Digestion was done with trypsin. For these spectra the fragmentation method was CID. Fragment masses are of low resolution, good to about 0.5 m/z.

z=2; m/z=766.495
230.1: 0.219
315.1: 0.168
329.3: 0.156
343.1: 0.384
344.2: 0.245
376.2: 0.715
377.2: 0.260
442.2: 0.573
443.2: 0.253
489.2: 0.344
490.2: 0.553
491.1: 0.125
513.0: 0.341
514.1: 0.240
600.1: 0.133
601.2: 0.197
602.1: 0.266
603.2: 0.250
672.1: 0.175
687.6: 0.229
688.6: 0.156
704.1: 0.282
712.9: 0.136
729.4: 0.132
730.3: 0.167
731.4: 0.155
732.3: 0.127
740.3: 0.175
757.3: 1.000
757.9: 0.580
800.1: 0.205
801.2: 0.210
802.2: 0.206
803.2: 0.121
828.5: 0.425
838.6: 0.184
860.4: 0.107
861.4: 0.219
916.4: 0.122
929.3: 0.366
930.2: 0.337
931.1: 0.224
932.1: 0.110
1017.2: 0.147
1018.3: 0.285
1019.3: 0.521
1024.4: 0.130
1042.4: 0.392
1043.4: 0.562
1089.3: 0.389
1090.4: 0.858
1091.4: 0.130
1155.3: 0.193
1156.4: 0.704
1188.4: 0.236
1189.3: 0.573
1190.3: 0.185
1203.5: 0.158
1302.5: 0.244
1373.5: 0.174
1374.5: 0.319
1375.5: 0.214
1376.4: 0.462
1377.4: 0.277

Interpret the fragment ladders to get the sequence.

The precursor ion at m/z 766.495 carries charge 2+, so its neutral mass is 1530.975 Da.

y ladder from the C-terminus, baseline water + proton = 19.018:
y1 376.2: +357.2 = K(+229.16)
y2 490.2: +114.0 = N
y4 704.1: +213.9 = a gap (could be D + V, or L/I + T, in either order)
y6 916.4: +212.3 = a gap (could be D + P, or L/I + V, in either order)
y8 1090.4: +174.0 = maybe S + S
y9 1203.5: +113.1 = L/I
Remaining mass between the last y ion and MH+: 328.5 = V with the terminal +229.16

b ions: N-terminus first, starting mass one proton (1.007):
b2 442.2: +441.2 = a gap (could be D + P, or L/I + V, after taking off the terminal +229.16, in either order)
b(n) 729.4: +287.2 = a gap (could be M + R, or T + W, in either order)
b(n) 828.5: +99.1 = V
b(n) 929.3: +100.8 = T
b(n) 1042.4: +113.1 = L/I
b(n) 1156.4: +114.0 = N
The gap from the last b ion to the whole peptide (MH+, less water) is 357.6, which corresponds to K(+229.16)

From b 729.4, y 916.4 and the neutral mass: 112.8 = L/I

From these steps alone: [+229.1629]-VL[174.0]LVTLNK[+229.1629]. Leu and Ile weigh the same, so both are written L.

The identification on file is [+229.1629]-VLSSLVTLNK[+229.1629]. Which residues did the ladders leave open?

174.0: SS, 174.064 by calculation
Total: 1530.975 Da calculated, 1530.975 Da from the precursor.

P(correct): 99%
Fragment annotation:
m/z 376.2: y1+
m/z 377.2: y1+ 13C
m/z 442.2: b2+
m/z 490.2: y2+
m/z 491.1: y2+ 13C
m/z 602.1: y9++
m/z 704.1: y4+
m/z 729.4: b5+
m/z 757.3: parent-H2O++
m/z 828.5: b6+
m/z 916.4: y6+
m/z 929.3: b7+
m/z 1024.4: b8-H2O+
m/z 1042.4: b8+
m/z 1090.4: y8+
m/z 1091.4: y8+ 13C
m/z 1156.4: b9+
m/z 1203.5: y9+